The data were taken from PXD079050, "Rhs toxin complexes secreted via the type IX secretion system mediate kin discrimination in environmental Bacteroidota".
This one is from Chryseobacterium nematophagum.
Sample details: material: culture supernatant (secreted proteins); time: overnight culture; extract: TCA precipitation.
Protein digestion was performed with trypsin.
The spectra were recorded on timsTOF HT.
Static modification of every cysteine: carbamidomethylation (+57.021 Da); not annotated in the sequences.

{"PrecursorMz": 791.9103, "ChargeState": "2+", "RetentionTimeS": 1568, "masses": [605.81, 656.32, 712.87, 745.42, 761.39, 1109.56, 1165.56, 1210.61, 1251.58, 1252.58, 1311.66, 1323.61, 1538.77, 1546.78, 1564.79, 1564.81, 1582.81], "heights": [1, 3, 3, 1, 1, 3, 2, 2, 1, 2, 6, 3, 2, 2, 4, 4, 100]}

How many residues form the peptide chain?
14 residues long.

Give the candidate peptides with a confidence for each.
GTLTTSNYREEALK - 0.99

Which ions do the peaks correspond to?
y10++ at 605.81 | y11++ at 656.32 | y12++ at 712.87 | y6 at 745.42 | y9 at 1109.56 | y10 at 1210.61 | b11 at 1252.58 | y11 at 1311.66 | b12 at 1323.61 | p at 1582.81

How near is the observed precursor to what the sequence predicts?
Expected m/z 791.9072; deviation +3.9 ppm.